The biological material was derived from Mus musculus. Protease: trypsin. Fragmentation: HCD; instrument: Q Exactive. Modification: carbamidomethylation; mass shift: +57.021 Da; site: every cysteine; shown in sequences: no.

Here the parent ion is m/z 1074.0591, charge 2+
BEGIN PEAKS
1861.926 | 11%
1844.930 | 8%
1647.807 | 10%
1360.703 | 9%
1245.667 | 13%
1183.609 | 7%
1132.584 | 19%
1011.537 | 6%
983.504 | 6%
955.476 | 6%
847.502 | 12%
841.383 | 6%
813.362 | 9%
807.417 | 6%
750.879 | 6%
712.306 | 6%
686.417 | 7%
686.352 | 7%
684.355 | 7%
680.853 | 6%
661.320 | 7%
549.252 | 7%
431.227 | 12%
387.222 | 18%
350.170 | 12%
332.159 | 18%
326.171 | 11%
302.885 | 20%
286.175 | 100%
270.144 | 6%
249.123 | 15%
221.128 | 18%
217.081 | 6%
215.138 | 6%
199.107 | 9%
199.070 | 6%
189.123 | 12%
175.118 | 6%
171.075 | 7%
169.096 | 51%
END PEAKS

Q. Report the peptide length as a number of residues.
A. Residues: 20.

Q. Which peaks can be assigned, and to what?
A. 189.123 is y2+ +AV; 286.175 is y3+ +P; 387.222 is y4+ +T; 249.123 is b2+ +TF; 350.170 is b3+ +T; 807.417 is b7+; 1132.584 is b10+ +PEV; 1245.667 is b11+ +I; 1360.703 is b12+ +D; 680.853 is b12++; 1647.807 is b15+ +ASE; 1861.926 is b17+ +LT; 332.159 is b3-H2O+; 431.227 is b4-H2O+; 661.320 is b6-H2O+; 750.879 is b14-H2O++; 221.128 is a2+; 169.096 is int. PA; 199.070 is int. SE-H2O; 199.107 is int. TP; 215.138 is int. LT; 217.081 is int. SE; 270.144 is int. TPA; 326.171 is int. PEV

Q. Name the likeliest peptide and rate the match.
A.
1. TFTVTEKPEVIDASELTPAV (very high, 99%)

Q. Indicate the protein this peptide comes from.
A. Immunoglobulin G-binding protein G (spg, P06654, Streptococcus sp.), residues 277 to 296.

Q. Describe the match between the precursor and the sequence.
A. We calculate m/z 1074.0595, so the error is -0.4 ppm.

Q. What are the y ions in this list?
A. y2, y3 and y4.